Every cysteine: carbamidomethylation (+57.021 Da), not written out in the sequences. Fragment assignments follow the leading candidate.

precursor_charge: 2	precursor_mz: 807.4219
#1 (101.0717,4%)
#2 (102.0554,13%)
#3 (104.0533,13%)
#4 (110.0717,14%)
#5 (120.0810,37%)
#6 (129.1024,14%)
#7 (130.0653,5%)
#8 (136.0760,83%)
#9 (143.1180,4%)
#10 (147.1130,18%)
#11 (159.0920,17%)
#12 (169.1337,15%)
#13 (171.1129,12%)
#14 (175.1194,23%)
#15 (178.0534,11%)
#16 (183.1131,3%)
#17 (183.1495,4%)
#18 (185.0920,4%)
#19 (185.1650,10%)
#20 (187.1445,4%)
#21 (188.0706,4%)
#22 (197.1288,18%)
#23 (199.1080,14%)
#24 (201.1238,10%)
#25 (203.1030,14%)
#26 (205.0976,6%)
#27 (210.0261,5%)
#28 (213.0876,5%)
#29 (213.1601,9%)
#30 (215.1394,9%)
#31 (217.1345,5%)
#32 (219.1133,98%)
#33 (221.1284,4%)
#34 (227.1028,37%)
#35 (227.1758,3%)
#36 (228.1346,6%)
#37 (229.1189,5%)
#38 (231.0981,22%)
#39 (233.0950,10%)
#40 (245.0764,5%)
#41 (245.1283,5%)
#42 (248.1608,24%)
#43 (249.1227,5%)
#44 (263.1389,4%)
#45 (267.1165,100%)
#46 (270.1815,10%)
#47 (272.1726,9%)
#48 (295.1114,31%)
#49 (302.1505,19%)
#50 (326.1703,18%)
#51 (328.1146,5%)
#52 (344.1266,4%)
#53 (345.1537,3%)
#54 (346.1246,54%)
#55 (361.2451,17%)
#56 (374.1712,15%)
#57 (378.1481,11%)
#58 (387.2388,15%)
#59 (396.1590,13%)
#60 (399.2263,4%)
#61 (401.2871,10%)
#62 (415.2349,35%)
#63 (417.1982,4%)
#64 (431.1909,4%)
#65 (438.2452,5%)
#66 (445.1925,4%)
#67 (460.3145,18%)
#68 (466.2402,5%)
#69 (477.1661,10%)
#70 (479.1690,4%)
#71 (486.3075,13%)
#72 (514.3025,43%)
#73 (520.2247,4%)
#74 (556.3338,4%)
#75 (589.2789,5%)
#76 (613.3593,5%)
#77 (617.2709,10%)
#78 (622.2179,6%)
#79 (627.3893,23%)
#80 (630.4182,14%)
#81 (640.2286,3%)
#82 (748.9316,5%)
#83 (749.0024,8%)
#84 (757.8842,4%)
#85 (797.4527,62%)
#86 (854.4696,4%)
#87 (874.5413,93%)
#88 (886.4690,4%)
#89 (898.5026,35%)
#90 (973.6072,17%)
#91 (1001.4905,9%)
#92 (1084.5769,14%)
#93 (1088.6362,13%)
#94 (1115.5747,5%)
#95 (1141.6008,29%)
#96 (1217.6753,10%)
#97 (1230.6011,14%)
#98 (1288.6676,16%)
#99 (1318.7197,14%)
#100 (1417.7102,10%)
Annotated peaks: y(1) +R at 175.12, y(3) +LL at 401.29, y(5) +PD at 613.36, y(7) +PS at 797.45, y(7)(2+) at 399.23, y(8) +T at 898.50, y(9) +W at 1084.58, y(10) +G at 1141.60, y(11) +F at 1288.67, y(12) +E at 1417.71, y(13)(2+) +P at 757.88, b(2) +VP at 197.13, b(3) +E at 326.17, a(2) at 169.13, internal-GWT at 345.15, internal-PEF at 374.17, internal-PEFG at 431.19, internal-PEFGW at 617.27, Imm-E at 102.06, Imm-F at 120.08, Imm-W at 159.09
Candidates:
1) VPEFGWTPSPDLLR (prob. 0.99)
Mods: none | Chemical formula: C76H112N18O21 | Monoisotopic mass: 1612.8249 Da | Error: +2.7 ppm | Share of listed intensity explained: 23% | Cleavages seen: 10 of 13 | Observed mass: 1612.829 Da | Residues whose order the peaks leave open: P8-S9, P10-D11
Apparently also in the isolation window: YMTEDVPFGLVITK, charge 2, m/z 806.92; its peaks: y(1) at 147.11, y(2) at 248.16, b(2) at 295.11, y(3) at 361.25, b(3) at 396.16, y(4) at 460.31, y(6) at 630.42, b(5) at 640.23, y(8) at 874.54, y(9) at 973.61, y(10) at 1088.64, y(11) at 1217.68, y(12) at 1318.72

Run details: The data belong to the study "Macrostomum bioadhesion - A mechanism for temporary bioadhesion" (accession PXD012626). Taxonomy: Macrostomum lignano. Conditions of this sample: strain: DV1; material: tail tissue; extract: deglycosylated. enzyme=trypsin. Acquisition details: instrument Q Exactive, fragmentation HCD.